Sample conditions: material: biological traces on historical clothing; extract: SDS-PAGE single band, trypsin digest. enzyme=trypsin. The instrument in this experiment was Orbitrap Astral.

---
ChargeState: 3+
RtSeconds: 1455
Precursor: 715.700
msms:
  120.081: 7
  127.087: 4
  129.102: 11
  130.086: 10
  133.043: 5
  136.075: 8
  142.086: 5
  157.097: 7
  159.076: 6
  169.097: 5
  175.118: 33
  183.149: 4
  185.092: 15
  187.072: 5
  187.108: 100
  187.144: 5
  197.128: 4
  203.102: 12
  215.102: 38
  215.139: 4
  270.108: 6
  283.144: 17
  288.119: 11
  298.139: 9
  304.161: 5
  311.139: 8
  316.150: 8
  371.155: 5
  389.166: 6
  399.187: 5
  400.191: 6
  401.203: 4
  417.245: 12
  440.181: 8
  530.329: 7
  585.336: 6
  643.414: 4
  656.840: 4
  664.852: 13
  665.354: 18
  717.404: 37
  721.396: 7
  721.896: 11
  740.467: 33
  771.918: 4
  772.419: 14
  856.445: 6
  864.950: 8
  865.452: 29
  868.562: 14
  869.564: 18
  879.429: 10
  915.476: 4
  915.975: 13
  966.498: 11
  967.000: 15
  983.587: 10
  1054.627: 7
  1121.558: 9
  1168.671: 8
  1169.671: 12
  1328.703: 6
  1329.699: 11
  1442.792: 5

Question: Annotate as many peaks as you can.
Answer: y1 (175.118); y2 (304.161); y3 (417.245); y4 (530.329); y5 (643.414); y6 (740.467); y7 (868.562); y8 (983.587); y9 (1054.627); y10 (1168.671); y11 (1328.703); y11(2+) (664.852); y12(2+) (721.396); y13(2+) (771.918); y15(2+) (864.950); y16(2+) (915.476); b2 (215.102); b3 (316.150); y15-NH3(2+) (856.445); b3-H2O (298.139); b4-H2O (399.187); a2 (187.108); TG internal (159.076); TT-H2O internal (185.092); GE internal (187.072); TL-CO internal (187.144); TL-H2O internal (197.128); TT internal (203.102); TL internal (215.139); TGE-H2O internal (270.108); TGE internal (288.119); TTGE internal (389.166); GETL internal (401.203); imm(C(cam)) (133.043); y11(2+) M+1 (665.354)

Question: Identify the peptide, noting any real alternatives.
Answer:
1. DVTTGETLC(cam)NADKPIILER	99%